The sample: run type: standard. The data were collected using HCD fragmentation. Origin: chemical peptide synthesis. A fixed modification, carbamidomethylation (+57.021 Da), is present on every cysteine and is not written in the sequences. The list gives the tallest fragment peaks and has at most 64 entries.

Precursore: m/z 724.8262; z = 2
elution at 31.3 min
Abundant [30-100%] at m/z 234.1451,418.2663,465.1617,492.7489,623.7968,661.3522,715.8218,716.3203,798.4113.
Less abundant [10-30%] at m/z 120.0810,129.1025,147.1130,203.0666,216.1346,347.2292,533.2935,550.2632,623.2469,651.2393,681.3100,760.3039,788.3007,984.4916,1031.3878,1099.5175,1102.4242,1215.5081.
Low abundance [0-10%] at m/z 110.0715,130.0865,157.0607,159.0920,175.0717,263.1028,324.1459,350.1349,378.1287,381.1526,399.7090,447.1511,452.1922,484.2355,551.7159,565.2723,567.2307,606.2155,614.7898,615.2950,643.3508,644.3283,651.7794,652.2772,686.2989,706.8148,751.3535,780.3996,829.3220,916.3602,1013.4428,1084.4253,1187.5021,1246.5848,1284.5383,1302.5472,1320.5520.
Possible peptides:
  SDFDWHQDALSK (0.99)
Formula: C64H89N17O22
Calculated monoisotopic mass: 1447.6368 Da
Error: +0.7 ppm
Bond coverage: 11 of 11
Precursor neutral mass: 1447.638 Da
Order not fixed by the main ion series: none
Marked peaks:
- 147.1130: y1
- 234.1451: y2
- 347.2292: y3
- 418.2663: y4
- 533.2935: y5
- 661.3522: y6
- 798.4113: y7
- 399.7090: y7++
- 984.4916: y8
- 492.7489: y8++
- 1099.5175: y9
- 550.2632: y9++
- 1246.5848: y10
- 623.7968: y10++
- 681.3100: y11++
- 203.0666: b2
- 350.1349: b3
- 465.1617: b4
- 651.2393: b5
- 788.3007: b6
- 916.3602: b7
- 1031.3878: b8
- 1102.4242: b9
- 551.7159: b9++
- 1215.5081: b10
- 1302.5472: b11
- 651.7794: b11++
- 129.1025: y1-H2O
- 130.0865: y1-NH3
- 216.1346: y2-H2O
- 644.3283: y6-NH3
- 780.3996: y7-H2O
- 484.2355: y8-NH3++
- 614.7898: y10-H2O++
- 447.1511: b4-H2O
- 1284.5383: b11-H2O
- 175.0717: a2
- 623.2469: a5
- 760.3039: a6
- 715.8218: precursor-H2O++
- 716.3203: precursor-NH3++
- 263.1028: DF internal
- 324.1459: WH internal
- 378.1287: DFD internal
- 381.1526: HQD internal
- 452.1922: HQDA internal
- 567.2307: DWHQ internal
- 110.0715: H immonium
- 120.0810: F immonium
- 159.0920: W immonium
- 615.2950: y10-H2O++ iso1
- 652.2772: b11++ iso1